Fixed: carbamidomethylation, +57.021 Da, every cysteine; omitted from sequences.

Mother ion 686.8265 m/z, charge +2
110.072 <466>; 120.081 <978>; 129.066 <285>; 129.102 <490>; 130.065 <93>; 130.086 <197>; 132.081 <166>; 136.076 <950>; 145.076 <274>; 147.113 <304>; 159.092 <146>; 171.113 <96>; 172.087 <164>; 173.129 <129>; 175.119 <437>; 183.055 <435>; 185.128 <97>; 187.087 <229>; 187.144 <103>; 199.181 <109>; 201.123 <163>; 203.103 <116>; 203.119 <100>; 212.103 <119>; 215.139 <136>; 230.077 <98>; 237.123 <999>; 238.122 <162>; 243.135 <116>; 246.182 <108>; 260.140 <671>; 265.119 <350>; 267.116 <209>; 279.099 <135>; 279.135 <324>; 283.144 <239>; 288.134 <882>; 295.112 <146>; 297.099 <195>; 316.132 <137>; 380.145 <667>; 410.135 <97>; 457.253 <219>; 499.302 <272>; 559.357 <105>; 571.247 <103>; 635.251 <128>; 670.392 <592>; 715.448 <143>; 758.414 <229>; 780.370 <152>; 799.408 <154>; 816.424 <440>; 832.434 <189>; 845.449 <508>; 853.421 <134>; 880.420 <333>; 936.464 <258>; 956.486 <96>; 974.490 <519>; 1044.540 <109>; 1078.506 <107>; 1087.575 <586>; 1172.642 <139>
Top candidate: TYDLPAM[+15.9949]FGDVK (prob. 90%)
Mods: oxidation on M7 | Formula: C62H93N13O20S | Precursor mass error: +0.3 ppm | Matched intensity: 35% | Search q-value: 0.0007 | Measured neutral mass: 1371.638 Da
Assignments: immonium F (120.081), y1-H2O (129.102), y1-NH3 (130.086), immonium Y (136.076), y1 (147.113), a2 (237.123), y2 (246.182), b2 (265.119), int(PAM[+15.9949]) (316.132), b3 (380.145), int(PAM[+15.9949]FGD) (635.251), y8-CH4SO (816.424), y8 (880.420), y10-CH4SO (1044.540)

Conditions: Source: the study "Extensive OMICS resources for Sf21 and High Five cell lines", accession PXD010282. Species in the dataset: Spodoptera frugiperda and Trichoplusia ni. Conditions of this sample: strain: Sf21; material: cells; extract: tryptic peptides, high pH reversed-phase prefractionated; method: MaxQuant Andromeda peak list, HCD FTMS. The proteins underwent trypsin digestion. Note that fragments of known charge are reported as if singly charged.